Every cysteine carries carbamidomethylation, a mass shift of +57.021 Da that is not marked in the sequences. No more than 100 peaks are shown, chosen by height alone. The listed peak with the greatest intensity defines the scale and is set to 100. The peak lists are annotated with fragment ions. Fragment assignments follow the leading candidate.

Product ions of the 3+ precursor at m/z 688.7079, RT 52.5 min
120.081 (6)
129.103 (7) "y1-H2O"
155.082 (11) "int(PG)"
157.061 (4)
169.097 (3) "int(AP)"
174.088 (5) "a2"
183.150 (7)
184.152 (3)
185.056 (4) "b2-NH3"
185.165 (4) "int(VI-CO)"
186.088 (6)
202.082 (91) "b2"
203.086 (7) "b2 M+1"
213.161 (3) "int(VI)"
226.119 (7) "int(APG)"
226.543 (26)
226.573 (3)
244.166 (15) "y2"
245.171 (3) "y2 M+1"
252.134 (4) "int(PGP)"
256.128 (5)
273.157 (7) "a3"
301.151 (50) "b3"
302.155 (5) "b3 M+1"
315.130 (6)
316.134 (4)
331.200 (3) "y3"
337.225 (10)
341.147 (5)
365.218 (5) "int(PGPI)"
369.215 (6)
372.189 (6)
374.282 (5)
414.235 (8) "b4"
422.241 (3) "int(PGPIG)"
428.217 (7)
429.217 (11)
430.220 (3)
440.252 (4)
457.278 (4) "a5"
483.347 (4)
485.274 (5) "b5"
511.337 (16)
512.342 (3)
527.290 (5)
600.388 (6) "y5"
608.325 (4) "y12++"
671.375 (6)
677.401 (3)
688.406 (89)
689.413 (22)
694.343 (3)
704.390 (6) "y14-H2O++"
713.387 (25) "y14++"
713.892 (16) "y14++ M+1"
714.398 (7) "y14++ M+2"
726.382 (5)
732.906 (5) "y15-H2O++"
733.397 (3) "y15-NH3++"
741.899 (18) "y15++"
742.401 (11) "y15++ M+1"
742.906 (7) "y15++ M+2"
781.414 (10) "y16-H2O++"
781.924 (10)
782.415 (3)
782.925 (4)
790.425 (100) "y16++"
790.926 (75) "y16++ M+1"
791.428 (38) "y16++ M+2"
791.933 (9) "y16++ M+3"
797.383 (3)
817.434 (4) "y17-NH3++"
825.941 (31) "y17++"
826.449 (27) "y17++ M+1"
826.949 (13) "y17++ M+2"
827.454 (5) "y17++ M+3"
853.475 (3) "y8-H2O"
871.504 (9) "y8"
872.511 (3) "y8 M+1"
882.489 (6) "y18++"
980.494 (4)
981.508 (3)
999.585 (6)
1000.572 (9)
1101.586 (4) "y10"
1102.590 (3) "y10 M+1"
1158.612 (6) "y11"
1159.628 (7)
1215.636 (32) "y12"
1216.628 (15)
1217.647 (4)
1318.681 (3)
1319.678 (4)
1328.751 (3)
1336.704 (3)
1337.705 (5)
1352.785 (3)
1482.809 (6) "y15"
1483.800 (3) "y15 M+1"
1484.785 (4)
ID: SNVIAPGPIGGTEGVDRLSPK, probability 0.99
Modified residues: none
Formula: C89H150N26O30
Theoretical neutral mass: 2063.1011 Da
Matched intensity: 67%
Bond coverage: 13 of 20
Measured neutral mass: 2063.102 Da
Residues the ladder does not order: S1-N2, P8-I9, T12-E13, G14-D16, R17-L18, P20-K21

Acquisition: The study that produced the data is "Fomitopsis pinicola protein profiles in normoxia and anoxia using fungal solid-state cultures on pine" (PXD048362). Taxon: Fomitopsis pinicola. The proteins were cleaved with trypsin. Measurements were performed with Orbitrap Exploris 480 as the instrument.